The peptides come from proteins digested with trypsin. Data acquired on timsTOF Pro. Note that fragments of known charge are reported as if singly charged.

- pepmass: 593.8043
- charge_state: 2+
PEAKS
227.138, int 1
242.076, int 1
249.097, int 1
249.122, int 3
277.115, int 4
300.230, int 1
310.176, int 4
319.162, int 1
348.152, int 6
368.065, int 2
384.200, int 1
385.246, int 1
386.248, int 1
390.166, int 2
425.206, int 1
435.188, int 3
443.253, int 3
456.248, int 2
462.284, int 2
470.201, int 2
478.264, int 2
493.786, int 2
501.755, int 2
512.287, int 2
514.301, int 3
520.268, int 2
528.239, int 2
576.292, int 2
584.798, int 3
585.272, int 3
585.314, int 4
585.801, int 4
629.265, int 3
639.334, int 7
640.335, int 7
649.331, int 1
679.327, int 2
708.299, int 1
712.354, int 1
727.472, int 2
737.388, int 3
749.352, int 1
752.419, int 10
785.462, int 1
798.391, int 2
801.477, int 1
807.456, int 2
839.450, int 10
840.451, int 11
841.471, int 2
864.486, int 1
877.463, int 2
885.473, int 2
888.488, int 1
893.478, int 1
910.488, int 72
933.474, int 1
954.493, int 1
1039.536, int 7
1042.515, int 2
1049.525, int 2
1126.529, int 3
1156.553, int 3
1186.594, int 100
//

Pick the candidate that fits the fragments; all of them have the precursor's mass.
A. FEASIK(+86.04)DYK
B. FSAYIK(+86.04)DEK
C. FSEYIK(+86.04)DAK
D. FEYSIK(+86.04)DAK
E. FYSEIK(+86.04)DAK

It's A: FEASIK(+86.04)DYK. For the b and y ions, the match counts are 11 for A, 2 for B, 2 for C, 4 for D and 2 for E.

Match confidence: 0.90
Identified fragments: 249.122: a(2) | 277.115: b(2) | 310.176: y(2) | 348.152: b(3) | 425.206: y(3) | 435.188: b(4) | 443.253: internal-IK(+86.04)D | 520.268: y(8)++ | 584.798: p-H2O++ | 639.334: y(4) | 752.419: y(5) | 839.450: y(6) | 840.451: y(6) iso1 | 910.488: y(7) | 1039.536: y(8) | 1186.594: p